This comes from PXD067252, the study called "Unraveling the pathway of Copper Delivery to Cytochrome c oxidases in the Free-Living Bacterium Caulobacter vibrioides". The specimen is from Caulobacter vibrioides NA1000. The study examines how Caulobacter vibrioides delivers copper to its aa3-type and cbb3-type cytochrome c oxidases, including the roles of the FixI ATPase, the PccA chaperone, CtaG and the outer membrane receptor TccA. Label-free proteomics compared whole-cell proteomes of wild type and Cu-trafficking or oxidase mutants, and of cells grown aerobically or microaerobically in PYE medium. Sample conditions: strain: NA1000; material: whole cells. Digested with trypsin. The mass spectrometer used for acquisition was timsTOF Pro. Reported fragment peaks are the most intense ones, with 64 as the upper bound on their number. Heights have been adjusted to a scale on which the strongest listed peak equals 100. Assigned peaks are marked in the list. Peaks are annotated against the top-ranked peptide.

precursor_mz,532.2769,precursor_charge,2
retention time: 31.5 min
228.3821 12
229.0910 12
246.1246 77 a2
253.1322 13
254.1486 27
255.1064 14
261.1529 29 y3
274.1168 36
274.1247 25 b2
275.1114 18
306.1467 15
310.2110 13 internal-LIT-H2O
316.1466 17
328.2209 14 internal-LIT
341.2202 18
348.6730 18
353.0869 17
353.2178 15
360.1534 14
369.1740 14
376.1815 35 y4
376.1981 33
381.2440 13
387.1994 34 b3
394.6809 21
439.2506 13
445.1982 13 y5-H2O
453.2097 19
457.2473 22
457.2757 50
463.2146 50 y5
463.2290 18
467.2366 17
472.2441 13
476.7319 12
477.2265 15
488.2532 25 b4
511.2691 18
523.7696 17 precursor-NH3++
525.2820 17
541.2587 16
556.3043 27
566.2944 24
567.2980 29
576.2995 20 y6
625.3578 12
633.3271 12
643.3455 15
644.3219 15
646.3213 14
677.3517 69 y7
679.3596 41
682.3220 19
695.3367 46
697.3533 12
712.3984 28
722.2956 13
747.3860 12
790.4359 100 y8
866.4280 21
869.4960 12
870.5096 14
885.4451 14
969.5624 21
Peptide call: C(cam)LITLSN(deam)GGK (0.98)
PTMs: carbamidomethylation on C1 and deamidation on N7 | Elemental formula: C44H78N12O16S | Monoisotopic mass: 1062.5379 Da | Precursor error: +1.2 ppm | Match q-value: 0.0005 | Protein match: Serine protease, peptidase family S9A (CCNA_03802, A0A0H3CD87) | Location: 170-179 | Precursor neutral mass: 1062.539 Da